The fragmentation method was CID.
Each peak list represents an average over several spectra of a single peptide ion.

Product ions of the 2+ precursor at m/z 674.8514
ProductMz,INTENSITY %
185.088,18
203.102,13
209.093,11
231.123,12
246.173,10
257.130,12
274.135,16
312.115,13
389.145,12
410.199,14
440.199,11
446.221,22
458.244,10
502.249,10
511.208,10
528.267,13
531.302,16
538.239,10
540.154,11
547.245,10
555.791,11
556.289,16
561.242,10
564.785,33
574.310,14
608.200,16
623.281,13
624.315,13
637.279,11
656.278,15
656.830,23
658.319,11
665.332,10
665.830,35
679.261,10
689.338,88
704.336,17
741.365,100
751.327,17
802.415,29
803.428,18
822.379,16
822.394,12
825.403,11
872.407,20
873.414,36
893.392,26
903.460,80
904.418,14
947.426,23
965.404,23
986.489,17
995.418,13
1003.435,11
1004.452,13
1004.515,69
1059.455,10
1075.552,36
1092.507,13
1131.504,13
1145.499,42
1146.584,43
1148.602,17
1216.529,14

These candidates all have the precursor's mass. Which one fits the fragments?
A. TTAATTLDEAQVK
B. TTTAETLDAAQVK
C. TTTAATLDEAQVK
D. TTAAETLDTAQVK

Answer A: TTAATTLDEAQVK.

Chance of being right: 99%
Assigned peaks: 185.088 = b2-18, 203.102 = b2, 246.173 = y2, 274.135 = b3, 446.221 = b5, 556.289 = y5-18, 564.785 = y11-18^2, 574.310 = y5, 624.315 = y12^2, 665.830 = precursor-18^2, 689.338 = y6, 802.415 = y7, 803.428 = y7 M+1, 903.460 = y8, 904.418 = b9, 986.489 = y9-18, 1004.515 = y9, 1075.552 = y10, 1146.584 = y11